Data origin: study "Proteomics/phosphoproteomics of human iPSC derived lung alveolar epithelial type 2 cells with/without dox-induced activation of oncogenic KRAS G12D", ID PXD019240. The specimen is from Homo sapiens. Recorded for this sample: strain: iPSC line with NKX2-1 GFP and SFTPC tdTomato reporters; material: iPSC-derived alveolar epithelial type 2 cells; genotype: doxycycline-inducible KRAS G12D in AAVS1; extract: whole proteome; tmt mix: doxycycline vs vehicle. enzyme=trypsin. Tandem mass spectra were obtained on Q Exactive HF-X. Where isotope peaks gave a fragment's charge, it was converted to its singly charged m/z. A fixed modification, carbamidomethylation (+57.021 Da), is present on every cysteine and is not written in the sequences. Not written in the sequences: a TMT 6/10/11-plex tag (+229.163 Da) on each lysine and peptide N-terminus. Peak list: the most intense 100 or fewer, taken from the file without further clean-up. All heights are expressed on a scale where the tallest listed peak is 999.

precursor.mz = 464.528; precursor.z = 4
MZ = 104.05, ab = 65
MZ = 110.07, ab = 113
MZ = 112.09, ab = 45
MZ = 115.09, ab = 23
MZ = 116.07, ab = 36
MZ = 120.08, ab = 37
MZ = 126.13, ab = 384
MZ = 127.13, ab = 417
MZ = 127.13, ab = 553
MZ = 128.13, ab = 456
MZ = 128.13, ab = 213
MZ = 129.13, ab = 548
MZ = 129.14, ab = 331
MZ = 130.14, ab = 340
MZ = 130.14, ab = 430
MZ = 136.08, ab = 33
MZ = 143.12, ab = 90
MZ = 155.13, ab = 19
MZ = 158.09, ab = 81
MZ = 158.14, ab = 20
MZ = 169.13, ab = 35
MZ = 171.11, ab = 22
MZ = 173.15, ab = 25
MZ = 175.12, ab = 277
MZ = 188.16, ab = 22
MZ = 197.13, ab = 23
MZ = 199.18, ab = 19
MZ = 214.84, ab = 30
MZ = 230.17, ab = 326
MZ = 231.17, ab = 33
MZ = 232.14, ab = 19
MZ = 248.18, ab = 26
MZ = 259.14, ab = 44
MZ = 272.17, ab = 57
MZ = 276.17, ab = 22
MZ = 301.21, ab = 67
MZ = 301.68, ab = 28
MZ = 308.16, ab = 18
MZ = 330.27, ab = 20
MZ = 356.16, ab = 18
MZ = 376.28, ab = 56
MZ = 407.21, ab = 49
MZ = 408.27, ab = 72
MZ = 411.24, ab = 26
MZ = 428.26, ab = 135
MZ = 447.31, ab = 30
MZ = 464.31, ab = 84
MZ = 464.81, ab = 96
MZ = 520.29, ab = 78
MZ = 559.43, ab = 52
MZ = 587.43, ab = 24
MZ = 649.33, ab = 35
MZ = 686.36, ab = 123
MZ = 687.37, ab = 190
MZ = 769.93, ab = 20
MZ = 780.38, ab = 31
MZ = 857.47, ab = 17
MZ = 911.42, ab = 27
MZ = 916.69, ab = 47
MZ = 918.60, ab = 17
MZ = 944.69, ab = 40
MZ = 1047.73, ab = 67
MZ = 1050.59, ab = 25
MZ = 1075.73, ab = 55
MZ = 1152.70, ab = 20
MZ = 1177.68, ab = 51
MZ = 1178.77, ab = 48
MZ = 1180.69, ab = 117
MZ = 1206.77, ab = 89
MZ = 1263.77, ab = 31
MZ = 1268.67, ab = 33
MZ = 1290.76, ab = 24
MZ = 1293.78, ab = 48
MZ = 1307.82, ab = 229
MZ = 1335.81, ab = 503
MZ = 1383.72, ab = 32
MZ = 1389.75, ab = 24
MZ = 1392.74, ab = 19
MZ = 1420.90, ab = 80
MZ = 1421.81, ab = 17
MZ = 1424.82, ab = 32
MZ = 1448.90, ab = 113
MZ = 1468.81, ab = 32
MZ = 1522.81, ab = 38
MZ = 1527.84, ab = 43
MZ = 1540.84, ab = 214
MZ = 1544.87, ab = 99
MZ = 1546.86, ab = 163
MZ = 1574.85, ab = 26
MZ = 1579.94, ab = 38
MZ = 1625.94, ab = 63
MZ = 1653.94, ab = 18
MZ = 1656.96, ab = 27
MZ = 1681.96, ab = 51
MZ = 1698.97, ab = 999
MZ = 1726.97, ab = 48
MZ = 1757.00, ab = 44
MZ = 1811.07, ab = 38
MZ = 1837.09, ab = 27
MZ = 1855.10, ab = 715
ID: KKMMEIMTR
Posterior probability: 0.99
Modifications: only the fixed ones | Molecular formula: C72[13C]12H150N17[15N]3O19S3 | Calculated monoisotopic mass: 1854.0862 Da | Share of listed intensity explained: 63% | Cleavages seen: 8 of 8 | Protein match: Small ribosomal subunit protein eS1 (RPS3A, P61247) | Species: Homo sapiens | Neutral mass: 1854.083 Da | Order not shown by the fragments: none
Identified fragments:
104.05 imm(M)
112.09 imm(R-NH3)
126.13 reporter ion
127.13 reporter ion
127.13 reporter ion
128.13 reporter ion
128.13 reporter ion
129.13 reporter ion
129.14 reporter ion
130.14 reporter ion
130.14 reporter ion
158.09 y(1)-NH3
175.12 y(1)
230.17 whole tag
231.17 whole tag isotope
259.14 y(2)-NH3
276.17 y(2)
407.21 y(3)
520.29 y(4)
559.43 a(1)
587.43 b(1)
649.33 y(5)
780.38 y(6)
911.42 y(7)
916.69 a(2)
944.69 b(2)
1047.73 a(3)
1075.73 b(3)
1178.77 a(4)
1206.77 b(4)
1268.67 y(8)
1307.82 a(5)
1335.81 b(5)
1420.90 a(6)
1448.90 b(6)
1579.94 b(7)
1855.10 p